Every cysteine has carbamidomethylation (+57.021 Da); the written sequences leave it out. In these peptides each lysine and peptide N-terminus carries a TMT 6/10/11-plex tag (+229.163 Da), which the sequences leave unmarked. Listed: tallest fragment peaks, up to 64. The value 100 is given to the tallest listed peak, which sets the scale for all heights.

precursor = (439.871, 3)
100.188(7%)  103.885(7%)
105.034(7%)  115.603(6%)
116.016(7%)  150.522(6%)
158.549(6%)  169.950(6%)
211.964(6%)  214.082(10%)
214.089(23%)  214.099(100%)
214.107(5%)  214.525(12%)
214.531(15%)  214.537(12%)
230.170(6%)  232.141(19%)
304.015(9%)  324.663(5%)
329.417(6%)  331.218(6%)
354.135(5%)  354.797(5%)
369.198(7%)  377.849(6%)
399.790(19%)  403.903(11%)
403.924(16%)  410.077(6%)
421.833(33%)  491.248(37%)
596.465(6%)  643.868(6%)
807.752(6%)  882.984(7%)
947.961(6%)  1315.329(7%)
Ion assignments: whole tag (230.170) | y2+ (232.141) | b1+ (331.218) | y3+ (369.198) | b2+ (491.248)
Candidate: TCPSNCHGR
Confidence in the match: high, 90%
Modified residues: only the fixed ones; Chemical formula: C48[13C]4H85N18[15N]O17S2; Calculated mass: 1316.5917 Da; Share of listed intensity explained: 16%; Cleavages seen: 4 of 8; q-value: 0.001; Protein match: Tenascin-X (TNXB, P22105); Species: Homo sapiens; Neutral mass: 1316.591 Da

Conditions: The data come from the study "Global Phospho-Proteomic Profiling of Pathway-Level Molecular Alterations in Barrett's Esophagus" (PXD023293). Sampled organism(s): Homo sapiens. Sample conditions: material: esophageal biopsy; multiplexed: Barrett's esophagus, paired adjacent normal and non-Barrett's control biopsies. The digestion used trypsin. Instrument | Q Exactive HF-X. These are deconvoluted peaks, so an ion of higher charge, the precursor included, can appear at its 1+ m/z.